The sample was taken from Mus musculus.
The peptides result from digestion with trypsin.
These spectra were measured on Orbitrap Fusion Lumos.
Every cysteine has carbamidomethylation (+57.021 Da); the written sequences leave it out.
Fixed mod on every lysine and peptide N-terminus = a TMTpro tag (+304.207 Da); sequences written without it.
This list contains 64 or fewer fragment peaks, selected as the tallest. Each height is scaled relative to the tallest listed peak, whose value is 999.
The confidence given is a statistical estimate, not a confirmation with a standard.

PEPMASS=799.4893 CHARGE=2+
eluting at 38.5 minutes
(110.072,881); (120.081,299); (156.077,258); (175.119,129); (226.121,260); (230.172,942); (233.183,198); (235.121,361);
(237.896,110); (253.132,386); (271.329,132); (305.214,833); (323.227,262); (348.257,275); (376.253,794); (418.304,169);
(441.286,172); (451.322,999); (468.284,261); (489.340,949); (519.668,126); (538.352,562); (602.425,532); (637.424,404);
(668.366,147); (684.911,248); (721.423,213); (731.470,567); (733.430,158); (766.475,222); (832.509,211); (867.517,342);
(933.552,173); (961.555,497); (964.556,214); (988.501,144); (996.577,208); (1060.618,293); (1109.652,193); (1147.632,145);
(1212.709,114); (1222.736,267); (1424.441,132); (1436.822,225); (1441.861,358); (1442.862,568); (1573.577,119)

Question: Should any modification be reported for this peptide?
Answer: Negative.

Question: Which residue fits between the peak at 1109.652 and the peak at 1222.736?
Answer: A residue mass of 113.084, that of leucine or isoleucine (L/I), matches the observed gap of 113.084.

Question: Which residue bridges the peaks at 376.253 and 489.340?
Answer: The gap equals 113.087 and corresponds to leucine or isoleucine (L/I), which has a residue mass of 113.084.

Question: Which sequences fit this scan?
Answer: ALLETEVSK
Confidence in the match: secure, 99%

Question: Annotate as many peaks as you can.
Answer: 305.214 is whole tag, 348.257 is a1, 376.253 is b1, 451.322 is y1, 489.340 is b2, 538.352 is y2, 602.425 is b3, 637.424 is y3, 731.470 is b4, 766.475 is y4, 832.509 is b5, 867.517 is y5, 961.555 is b6, 996.577 is y6, 1060.618 is b7, 1109.652 is y7, 1147.632 is b8, 1222.736 is y8

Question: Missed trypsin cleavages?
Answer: No.

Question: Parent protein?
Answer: AP-4 complex subunit sigma-1 (Ap4s1, Q9WVL1), residues 29 to 37.

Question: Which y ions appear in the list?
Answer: y1, y2, y3, y4, y5, y6, y7 and y8.